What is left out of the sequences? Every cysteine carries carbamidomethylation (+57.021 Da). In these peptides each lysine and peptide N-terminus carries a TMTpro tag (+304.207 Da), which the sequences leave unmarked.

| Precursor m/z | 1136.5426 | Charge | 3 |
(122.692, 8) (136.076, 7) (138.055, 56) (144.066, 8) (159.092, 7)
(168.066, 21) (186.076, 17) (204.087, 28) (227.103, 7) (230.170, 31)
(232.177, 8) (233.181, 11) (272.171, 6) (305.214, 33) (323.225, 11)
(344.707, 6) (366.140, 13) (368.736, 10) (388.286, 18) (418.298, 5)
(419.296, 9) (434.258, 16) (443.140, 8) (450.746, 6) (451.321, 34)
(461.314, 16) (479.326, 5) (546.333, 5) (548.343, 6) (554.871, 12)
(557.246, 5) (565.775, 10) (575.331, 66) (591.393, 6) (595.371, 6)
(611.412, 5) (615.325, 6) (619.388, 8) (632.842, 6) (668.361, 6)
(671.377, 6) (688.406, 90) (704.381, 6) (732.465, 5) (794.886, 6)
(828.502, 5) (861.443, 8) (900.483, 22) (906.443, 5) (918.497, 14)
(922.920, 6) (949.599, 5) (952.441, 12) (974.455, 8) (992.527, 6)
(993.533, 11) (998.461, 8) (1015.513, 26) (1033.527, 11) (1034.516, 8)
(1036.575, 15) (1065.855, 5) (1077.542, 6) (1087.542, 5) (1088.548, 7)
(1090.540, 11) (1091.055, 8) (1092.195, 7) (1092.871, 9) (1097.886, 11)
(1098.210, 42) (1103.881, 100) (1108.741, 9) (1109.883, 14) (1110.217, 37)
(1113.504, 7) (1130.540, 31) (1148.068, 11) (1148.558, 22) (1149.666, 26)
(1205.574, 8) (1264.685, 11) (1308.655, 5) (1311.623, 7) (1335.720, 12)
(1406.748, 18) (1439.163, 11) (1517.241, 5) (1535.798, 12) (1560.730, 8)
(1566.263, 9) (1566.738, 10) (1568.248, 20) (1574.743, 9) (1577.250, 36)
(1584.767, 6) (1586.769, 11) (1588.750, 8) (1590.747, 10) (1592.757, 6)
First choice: RSAS[+79.9663]PDDDLGSSNWEAADLGNEERK (secure, 98%)
Intensity explained: 48% | Bond coverage: 16 of 24 | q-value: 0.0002 | Measured neutral mass: 3406.606 Da | Order taken from the database: P5-D6, L9-N13, G20-E22, E23-R24
Peak annotations: imm W (159.092), whole tag (305.214), b4-H3PO4++ (344.707), y3++ (368.736), int PDDD (443.140), b6-H3PO4++ (450.746), y1+ (451.321), b1+ (461.314), b2+ (548.343), b7++ (557.246), b8-H3PO4++ (565.775), y7++ (575.331), a3+ (591.393), b3+ (619.388), y8++ (632.842), y9++ (668.361), b4-H3PO4+ (688.406), b13-H3PO4++ (794.886), y12++ (861.443), b6-H3PO4+ (900.483), b15-H3PO4++ (952.441), b6+ (998.461), b7-H3PO4+ (1015.513), y6+ (1036.575), y17++ (1090.540), prec-H3PO4+++ (1103.881), b7+ (1113.504), prec-H2O+++ (1130.540), y18++ (1148.068), y7+ (1149.666), y19++ (1205.574), y8+ (1264.685), y21++ (1311.623), y9+ (1335.720), y10+ (1406.748), y11+ (1535.798), b13-H3PO4+ (1588.750)

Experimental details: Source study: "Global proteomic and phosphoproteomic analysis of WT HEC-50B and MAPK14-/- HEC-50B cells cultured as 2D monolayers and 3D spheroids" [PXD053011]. Sample from Homo sapiens. Conditions of this sample: strain: HEC-50B; material: cells; time: 12 days culture; extract: phosphopeptides (Fe-NTA enrichment); mixed conditions: wild type and MAPK14 knockout, 2D monolayer and 3D spheroid; fraction: 4. Proteins were cut into peptides with trypsin. Instrument: Orbitrap Exploris 480 (fragmentation by HCD).